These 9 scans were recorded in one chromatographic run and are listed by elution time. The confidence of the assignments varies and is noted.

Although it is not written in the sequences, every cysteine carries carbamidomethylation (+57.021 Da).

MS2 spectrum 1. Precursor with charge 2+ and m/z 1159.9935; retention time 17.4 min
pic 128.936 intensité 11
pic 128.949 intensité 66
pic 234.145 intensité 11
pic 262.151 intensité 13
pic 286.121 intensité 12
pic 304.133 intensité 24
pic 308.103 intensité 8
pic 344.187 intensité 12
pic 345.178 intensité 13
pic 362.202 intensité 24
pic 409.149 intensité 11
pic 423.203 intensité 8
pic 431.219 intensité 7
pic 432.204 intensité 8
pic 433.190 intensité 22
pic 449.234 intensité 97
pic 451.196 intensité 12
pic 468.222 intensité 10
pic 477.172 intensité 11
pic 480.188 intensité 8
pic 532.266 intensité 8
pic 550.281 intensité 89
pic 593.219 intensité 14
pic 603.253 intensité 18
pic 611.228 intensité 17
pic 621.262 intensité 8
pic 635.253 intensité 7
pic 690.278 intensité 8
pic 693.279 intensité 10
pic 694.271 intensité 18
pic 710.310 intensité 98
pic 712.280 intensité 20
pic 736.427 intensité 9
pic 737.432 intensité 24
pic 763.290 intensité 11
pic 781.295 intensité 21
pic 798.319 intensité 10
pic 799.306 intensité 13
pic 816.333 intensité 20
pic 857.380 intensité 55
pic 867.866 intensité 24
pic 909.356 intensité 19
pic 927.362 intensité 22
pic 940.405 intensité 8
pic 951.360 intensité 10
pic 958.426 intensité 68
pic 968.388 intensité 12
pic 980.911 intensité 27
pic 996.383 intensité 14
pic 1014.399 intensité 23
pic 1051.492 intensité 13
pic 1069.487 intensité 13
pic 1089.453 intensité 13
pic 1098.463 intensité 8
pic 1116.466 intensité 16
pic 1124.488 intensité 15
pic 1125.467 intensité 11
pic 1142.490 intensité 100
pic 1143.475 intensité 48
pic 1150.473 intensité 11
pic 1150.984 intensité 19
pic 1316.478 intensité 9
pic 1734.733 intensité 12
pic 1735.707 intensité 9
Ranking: {"EVEPEPTEDKDVEADEEDSR isolated at M+1": "doubtful"}
Peak assignments:
262.151 y2+
635.253 y5+
1734.733 y15+
867.866 y15++
980.911 y17++
1150.473 precursor-H2O++
1150.984 precursor-NH3++

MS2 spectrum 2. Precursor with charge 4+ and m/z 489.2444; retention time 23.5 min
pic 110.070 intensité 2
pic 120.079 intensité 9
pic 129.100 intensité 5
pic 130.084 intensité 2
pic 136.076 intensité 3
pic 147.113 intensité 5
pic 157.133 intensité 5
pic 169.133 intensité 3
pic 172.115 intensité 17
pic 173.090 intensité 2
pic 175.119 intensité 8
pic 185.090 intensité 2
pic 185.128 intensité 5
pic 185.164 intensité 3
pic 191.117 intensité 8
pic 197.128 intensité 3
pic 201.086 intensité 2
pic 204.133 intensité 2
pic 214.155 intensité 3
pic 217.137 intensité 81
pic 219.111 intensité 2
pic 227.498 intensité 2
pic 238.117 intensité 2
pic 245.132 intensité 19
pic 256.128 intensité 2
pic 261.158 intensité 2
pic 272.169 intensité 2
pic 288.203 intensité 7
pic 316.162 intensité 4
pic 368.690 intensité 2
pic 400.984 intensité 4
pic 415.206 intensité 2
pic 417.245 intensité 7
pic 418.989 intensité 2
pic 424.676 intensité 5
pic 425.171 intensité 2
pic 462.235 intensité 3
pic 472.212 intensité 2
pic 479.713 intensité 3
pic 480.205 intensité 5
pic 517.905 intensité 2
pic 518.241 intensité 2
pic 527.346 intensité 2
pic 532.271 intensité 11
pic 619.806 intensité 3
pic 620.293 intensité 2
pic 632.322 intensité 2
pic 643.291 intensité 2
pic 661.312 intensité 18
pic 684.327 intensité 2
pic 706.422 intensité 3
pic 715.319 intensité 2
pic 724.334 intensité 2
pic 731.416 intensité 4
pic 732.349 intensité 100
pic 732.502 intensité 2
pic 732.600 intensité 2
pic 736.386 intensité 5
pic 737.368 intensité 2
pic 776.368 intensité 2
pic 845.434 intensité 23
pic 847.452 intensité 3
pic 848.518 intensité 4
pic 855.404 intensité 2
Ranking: {"AFLASPEHMNRPIN[+0.9840]GNGK": "doubtful", "AFLASPEHMNRPINGN[+0.9840]GK": "doubtful", "AFLASPEHMN[+0.9840]RPINGNGK": "doubtful"}
Peak assignments (first sequence):
147.113 y1+
204.133 y2+
619.806 y11++
684.327 y12++
776.368 y14++
219.111 b2+
130.084 y1-NH3+
724.334 y13-NH3++
191.117 a2+
110.070 Imm-H
120.079 Imm-F

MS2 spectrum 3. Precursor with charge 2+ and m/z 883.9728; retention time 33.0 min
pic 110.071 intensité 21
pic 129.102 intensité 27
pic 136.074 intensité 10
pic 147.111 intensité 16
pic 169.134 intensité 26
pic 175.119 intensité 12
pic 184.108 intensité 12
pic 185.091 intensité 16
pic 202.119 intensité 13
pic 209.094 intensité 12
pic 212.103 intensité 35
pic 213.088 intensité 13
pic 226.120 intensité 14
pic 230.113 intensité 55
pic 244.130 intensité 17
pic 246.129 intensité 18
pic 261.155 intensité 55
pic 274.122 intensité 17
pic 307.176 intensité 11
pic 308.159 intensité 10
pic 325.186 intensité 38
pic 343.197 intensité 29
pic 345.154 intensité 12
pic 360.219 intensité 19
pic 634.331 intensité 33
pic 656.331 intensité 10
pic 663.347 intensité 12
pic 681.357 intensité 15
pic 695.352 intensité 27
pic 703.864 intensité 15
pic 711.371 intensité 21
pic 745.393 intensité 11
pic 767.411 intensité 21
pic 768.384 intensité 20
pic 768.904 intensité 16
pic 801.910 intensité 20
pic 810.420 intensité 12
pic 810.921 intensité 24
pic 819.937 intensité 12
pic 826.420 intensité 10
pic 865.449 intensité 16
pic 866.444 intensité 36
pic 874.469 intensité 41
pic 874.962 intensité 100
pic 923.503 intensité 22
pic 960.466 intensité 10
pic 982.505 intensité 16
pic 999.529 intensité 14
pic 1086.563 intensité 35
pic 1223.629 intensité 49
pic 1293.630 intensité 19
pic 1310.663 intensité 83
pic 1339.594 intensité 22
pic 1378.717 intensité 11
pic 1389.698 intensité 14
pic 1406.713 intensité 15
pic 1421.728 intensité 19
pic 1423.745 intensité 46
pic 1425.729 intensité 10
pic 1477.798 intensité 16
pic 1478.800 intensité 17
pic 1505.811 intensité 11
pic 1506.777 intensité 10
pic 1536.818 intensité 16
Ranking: {"QTLLSHYRPFYVNK isolated at M+1": "confident"}
Peak assignments:
147.111 y1+
261.155 y2+
360.219 y3+
767.411 y6+
923.503 y7+
1086.563 y8+
1223.629 y9+
1310.663 y10+
1423.745 y11+
1536.818 y12+
230.113 b2+
343.197 b3+
999.529 b8+
1406.713 b11+
703.864 b11++
1505.811 b12+
810.420 b13++
129.102 y1-H2O+
244.130 y2-NH3+
1293.630 y10-NH3+
810.921 y13-NH3++
212.103 b2-H2O+
213.088 b2-NH3+
325.186 b3-H2O+
663.347 b6-NH3+
826.420 b7-NH3+
982.505 b8-NH3+
1389.698 b11-NH3+
695.352 b11-NH3++
801.910 b13-NH3++
202.119 a2+
1378.717 a11+
1477.798 a12+
874.469 precursor-H2O++
874.962 precursor-NH3++
110.071 Imm-H
136.074 Imm-Y
1478.800 a12+ iso1

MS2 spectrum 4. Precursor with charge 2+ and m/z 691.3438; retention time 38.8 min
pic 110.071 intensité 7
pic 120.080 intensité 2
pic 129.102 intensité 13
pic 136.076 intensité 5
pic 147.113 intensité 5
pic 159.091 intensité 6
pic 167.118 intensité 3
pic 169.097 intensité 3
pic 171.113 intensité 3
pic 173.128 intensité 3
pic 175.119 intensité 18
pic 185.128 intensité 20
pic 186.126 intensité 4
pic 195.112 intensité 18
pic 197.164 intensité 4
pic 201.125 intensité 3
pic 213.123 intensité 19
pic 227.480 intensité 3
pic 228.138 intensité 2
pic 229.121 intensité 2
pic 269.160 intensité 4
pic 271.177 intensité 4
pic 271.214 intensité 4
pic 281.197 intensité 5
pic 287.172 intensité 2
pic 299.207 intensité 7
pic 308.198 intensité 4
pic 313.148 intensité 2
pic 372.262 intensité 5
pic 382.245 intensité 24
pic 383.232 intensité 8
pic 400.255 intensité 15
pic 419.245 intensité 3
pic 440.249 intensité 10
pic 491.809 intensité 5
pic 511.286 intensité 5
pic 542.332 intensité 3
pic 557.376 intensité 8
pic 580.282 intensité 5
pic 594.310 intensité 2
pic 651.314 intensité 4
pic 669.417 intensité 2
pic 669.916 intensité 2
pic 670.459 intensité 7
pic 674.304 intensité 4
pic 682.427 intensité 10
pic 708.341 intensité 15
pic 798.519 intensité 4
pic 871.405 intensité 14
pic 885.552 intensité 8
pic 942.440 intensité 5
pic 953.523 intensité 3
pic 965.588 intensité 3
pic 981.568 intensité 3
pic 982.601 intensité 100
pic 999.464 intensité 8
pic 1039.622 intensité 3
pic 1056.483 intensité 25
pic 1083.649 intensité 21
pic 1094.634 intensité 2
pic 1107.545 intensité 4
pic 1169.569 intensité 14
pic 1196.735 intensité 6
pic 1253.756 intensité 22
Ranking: {"[+26.0157]-VSLGGAYGAGGFGSR": "fairly confident"}
Species: Bos taurus
Peak assignments:
175.119 y1+
580.282 y6+
651.314 y7+
708.341 y8+
871.405 y9+
942.440 y10+
999.464 y11+
1056.483 y12+
1169.569 y13+
213.123 b2+
383.232 b4+
440.249 b5+
511.286 b6+
195.112 b2-H2O+
308.198 b3-H2O+
185.128 a2+
120.080 Imm-F
136.076 Imm-Y

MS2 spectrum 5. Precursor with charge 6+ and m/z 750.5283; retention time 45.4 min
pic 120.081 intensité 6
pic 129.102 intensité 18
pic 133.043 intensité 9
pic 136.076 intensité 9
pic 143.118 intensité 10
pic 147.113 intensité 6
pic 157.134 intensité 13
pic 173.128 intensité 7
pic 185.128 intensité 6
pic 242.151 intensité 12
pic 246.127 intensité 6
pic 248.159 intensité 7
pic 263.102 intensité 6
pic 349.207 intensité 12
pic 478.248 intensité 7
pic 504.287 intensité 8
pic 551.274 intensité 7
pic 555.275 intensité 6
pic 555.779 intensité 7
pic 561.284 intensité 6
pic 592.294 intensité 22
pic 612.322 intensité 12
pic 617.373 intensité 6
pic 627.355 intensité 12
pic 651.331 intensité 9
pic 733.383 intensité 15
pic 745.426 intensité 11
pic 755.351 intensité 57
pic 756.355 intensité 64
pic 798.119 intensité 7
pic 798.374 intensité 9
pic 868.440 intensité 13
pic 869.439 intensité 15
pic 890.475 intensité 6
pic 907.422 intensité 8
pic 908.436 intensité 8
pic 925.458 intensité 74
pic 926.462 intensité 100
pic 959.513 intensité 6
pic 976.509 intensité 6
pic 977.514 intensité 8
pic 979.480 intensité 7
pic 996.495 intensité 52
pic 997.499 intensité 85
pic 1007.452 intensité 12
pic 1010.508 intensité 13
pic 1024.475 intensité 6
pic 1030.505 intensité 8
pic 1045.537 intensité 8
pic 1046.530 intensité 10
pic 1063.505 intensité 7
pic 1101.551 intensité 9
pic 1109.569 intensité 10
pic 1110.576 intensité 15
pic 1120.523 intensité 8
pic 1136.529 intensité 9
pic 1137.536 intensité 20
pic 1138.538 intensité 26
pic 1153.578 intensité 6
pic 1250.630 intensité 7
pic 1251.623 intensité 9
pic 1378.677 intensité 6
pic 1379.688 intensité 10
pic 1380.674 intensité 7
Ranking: {"ALCNHEVTVTAIGIGDMFHEKHESENLYSIACDKPQQVR isolated at M+1": "tentative", "ALCNHEVTVTAIGIGDMFHEKHESEN[+0.9840]LYSIACDKPQQVR": "doubtful"}
Peak assignments (first sequence):
627.355 y5+
1030.505 y8+
1101.551 y9+
551.274 y9++
651.331 y11++
1063.505 y27+++
185.128 b2+
1024.475 b9+
1007.452 b9-NH3+
157.134 a2+
996.495 a9+
120.081 Imm-F
133.043 Imm-C(cam)
136.076 Imm-Y
997.499 a9+ iso1

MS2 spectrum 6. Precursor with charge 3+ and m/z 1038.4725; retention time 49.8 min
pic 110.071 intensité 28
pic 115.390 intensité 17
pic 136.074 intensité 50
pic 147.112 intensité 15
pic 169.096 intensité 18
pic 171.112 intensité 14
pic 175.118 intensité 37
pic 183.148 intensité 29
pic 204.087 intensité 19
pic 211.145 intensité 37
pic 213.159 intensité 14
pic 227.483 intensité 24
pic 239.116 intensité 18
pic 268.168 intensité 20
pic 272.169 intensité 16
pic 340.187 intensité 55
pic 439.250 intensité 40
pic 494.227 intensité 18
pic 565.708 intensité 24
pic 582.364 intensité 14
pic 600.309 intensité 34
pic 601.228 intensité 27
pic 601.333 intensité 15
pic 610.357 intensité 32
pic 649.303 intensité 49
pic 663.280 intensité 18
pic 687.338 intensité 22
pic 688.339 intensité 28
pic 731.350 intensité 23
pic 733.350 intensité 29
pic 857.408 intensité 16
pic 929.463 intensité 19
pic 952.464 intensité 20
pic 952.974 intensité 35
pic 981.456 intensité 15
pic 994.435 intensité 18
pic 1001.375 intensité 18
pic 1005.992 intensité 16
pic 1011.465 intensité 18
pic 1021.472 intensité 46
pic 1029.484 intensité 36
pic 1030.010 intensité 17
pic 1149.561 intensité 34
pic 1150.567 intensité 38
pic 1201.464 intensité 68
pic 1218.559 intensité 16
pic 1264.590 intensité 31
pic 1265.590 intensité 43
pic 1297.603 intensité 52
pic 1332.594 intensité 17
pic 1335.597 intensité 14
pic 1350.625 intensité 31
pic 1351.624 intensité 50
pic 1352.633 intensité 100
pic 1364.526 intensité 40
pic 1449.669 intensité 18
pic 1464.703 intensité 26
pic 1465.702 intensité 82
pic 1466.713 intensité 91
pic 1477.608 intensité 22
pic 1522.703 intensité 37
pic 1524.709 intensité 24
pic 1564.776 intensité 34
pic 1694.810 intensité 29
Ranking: {"NSMHVDMADEAYLIGPAPSQQSYLSMEK isolated at M+1": "fairly confident"}
Species: Bos taurus
Peak assignments:
147.112 y1+
494.227 y4+
857.408 y7+
1297.603 y11+
649.303 y11++
1465.702 y13+
733.350 y13++
1522.703 y14+
1149.561 y21++
1001.375 b9+
565.708 b10++
1201.464 b11+
601.228 b11++
1364.526 b12+
1477.608 b13+
1350.625 y12-H2O+
1351.624 y12-NH3+
110.071 Imm-H
136.074 Imm-Y
1352.633 y12-NH3+ iso1
1466.713 y13+ iso1

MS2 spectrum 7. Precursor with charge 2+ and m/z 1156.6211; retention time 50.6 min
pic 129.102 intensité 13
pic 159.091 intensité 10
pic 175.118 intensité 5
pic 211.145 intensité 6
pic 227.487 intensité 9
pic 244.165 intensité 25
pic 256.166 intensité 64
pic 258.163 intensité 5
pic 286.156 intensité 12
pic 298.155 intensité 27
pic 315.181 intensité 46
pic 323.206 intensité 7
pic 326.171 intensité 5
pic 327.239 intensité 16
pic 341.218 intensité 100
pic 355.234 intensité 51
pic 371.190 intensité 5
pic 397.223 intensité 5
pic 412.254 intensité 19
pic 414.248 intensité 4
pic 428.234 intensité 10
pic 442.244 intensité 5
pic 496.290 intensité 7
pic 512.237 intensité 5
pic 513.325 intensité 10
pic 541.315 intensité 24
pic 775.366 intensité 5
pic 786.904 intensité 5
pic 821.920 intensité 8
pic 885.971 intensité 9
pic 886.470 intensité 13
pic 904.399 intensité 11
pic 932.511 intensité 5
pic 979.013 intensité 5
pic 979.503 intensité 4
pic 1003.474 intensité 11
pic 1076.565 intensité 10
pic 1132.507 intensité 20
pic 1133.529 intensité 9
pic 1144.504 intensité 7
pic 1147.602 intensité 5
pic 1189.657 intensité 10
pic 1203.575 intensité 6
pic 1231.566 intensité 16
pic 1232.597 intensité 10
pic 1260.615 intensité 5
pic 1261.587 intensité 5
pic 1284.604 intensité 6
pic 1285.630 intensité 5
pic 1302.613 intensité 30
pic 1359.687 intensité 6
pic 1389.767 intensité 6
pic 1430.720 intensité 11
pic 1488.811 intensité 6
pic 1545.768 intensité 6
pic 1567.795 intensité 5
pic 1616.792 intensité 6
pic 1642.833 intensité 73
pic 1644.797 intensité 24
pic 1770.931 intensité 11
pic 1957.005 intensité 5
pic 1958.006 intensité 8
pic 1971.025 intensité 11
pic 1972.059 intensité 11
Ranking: {"AAIVWKPGGSFSIEEVEVAPPK isolated at M+1": "fairly confident"}
Species: Bos taurus
Peak assignments:
244.165 y2+
341.218 y3+
412.254 y4+
1545.768 y15+
1642.833 y16+
821.920 y16++
1770.931 y17+
885.971 y17++
1957.005 y18+
979.013 y18++
256.166 b3+
355.234 b4+
541.315 b5+
786.904 b15++
1971.025 b19+
129.102 y1-H2O+
323.206 y3-H2O+
979.503 y9-H2O+
1076.565 y20-NH3++
327.239 a4+
1147.602 precursor-NH3++
286.156 internal VW
315.181 internal WK
414.248 internal VWK
159.091 Imm-W
886.470 y17++ iso1
1958.006 y18+ iso1

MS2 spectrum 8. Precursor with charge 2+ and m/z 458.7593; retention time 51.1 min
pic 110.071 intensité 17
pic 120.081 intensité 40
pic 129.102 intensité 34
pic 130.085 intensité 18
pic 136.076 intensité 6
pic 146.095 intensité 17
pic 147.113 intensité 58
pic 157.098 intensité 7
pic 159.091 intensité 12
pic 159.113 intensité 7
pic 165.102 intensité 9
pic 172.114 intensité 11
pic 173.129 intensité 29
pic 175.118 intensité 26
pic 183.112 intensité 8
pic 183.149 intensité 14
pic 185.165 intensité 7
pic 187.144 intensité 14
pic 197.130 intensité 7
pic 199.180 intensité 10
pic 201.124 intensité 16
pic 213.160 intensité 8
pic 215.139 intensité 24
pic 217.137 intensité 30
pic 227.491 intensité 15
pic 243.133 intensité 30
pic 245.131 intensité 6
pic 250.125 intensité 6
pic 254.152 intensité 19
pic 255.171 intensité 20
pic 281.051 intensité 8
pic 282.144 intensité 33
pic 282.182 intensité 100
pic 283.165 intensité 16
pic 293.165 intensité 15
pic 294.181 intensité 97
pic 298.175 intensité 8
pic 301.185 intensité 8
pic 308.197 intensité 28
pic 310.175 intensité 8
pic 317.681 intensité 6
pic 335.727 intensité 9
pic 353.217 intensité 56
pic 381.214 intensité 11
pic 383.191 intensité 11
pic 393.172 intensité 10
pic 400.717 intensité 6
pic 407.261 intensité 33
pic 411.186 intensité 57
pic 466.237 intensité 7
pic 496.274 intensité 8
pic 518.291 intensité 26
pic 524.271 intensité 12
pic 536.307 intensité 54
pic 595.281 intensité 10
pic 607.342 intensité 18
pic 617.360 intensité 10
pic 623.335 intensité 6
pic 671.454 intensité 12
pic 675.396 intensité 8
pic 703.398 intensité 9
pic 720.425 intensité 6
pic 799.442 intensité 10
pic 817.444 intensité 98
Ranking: {"VN[-17.0265]LAELFK": "leaning"}
Peak assignments:
147.113 y1+
294.181 y2+
407.261 y3+
536.307 y4+
607.342 y5+
720.425 y6+
817.444 y7+
310.175 b3+
381.214 b4+
623.335 b6+
129.102 y1-H2O+
130.085 y1-NH3+
518.291 y4-H2O+
703.398 y6-NH3+
799.442 y7-H2O+
400.717 y7-NH3++
282.182 a3+
353.217 a4+
215.139 internal EL-CO
243.133 internal EL
282.144 internal N[-17.0265]LA
411.186 internal N[-17.0265]LAE
120.081 Imm-F

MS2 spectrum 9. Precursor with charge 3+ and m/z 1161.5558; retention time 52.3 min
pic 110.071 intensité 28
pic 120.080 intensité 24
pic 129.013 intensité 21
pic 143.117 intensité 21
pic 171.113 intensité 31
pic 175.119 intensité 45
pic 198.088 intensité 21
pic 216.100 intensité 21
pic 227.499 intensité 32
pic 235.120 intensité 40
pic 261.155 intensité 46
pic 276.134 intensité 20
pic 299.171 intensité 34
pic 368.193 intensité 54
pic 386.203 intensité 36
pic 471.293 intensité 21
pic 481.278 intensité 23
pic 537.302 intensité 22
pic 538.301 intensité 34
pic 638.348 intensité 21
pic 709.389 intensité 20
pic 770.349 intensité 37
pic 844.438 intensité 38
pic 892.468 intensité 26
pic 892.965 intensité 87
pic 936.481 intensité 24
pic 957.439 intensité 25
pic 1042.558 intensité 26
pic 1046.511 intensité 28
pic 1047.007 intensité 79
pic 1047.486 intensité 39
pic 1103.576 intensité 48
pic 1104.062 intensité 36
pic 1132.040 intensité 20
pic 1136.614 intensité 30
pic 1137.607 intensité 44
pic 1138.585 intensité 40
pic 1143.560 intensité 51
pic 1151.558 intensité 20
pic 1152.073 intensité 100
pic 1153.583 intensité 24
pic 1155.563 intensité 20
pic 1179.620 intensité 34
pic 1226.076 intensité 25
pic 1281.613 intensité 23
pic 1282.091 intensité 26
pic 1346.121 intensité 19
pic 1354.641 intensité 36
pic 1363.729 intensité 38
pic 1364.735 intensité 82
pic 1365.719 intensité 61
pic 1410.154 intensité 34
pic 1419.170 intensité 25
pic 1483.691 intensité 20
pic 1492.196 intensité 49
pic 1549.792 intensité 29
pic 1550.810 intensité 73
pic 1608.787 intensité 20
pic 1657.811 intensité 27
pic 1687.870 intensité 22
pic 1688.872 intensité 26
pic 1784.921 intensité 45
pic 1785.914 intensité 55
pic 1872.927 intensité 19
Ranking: {"GLQSIFQEQGMTESVHTWQDHGYLATYINK isolated at M+1": "fairly confident"}
Species: Bos taurus
Peak assignments:
261.155 y2+
537.302 y4+
638.348 y5+
709.389 y6+
1042.558 y9+
1179.620 y10+
1608.787 y13+
1132.040 y19++
1226.076 y21++
1354.641 y23++
1492.196 y25++
171.113 b2+
299.171 b3+
386.203 b4+
1346.121 y23-NH3++
1410.154 y24-NH3++
1483.691 y25-NH3++
368.193 b4-H2O+
481.278 b5-H2O+
143.117 a2+
110.071 Imm-H
120.080 Imm-F
538.301 y4+ iso1

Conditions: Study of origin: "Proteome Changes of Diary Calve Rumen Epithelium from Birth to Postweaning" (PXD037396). The biological source of the sample is Bos taurus. The study follows how the rumen epithelium of dairy calves changes in protein make-up from birth to after weaning. Male Holstein calves were sampled at day 0, 30, 60 and 90 of age, five per age. Their rumen epithelium was profiled by label-free shotgun proteomics. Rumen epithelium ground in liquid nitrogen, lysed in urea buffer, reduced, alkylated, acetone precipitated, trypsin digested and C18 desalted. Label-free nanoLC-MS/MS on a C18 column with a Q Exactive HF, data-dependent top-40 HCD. Sample details: strain: Holstein; material: rumen epithelium. For digestion, trypsin was used. The spectra come from Q Exactive HF, and fragmentation was by HCD.